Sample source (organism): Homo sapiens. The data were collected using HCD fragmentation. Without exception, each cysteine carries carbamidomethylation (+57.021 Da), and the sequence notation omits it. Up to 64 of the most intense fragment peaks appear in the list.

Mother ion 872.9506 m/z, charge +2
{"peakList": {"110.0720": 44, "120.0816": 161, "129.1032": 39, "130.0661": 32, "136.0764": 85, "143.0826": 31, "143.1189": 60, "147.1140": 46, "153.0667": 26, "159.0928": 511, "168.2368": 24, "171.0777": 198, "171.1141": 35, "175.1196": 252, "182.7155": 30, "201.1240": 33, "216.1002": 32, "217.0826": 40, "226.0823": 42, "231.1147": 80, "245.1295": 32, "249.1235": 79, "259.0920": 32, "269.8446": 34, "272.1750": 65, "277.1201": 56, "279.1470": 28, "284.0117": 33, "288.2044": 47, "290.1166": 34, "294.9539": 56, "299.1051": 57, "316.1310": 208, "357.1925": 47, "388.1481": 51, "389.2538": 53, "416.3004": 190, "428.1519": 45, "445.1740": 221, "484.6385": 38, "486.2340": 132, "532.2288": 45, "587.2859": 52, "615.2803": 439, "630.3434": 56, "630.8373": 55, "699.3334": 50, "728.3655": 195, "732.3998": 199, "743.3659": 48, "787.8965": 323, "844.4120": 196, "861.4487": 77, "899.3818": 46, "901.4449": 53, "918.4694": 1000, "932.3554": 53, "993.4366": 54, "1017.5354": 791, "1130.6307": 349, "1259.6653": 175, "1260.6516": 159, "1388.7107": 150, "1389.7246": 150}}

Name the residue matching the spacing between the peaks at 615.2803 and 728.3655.
Gap 113.0852: leucine or isoleucine (L/I), residue mass 113.0841.

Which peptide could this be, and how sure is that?
AVWEEIVGESNDKLR
Chance of being right: 99%

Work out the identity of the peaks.
m/z 175.12: y1
m/z 288.20: y2
m/z 416.30: y3
m/z 732.40: y6
m/z 861.45: y7
m/z 918.47: y8
m/z 1017.54: y9
m/z 1130.63: y10
m/z 1259.67: y11
m/z 630.34: y11^2+
m/z 1388.71: y12
m/z 787.90: y13^2+
m/z 171.11: b2
m/z 357.19: b3
m/z 486.23: b4
m/z 615.28: b5
m/z 728.37: b6
m/z 844.41: y7-17
m/z 901.44: y8-17
m/z 143.12: a2
m/z 587.29: a5
m/z 217.08: ES internal
m/z 259.09: EE internal
m/z 316.13: WE internal
m/z 388.15: GESN internal
m/z 445.17: WEE internal
m/z 159.09: immonium W
m/z 1389.72: y12 M+1

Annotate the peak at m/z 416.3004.
m/z 416.3004, ion y3, the last 3 residues (KLR), charge 1+.

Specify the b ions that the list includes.
b2, b3, b4, b5 and b6.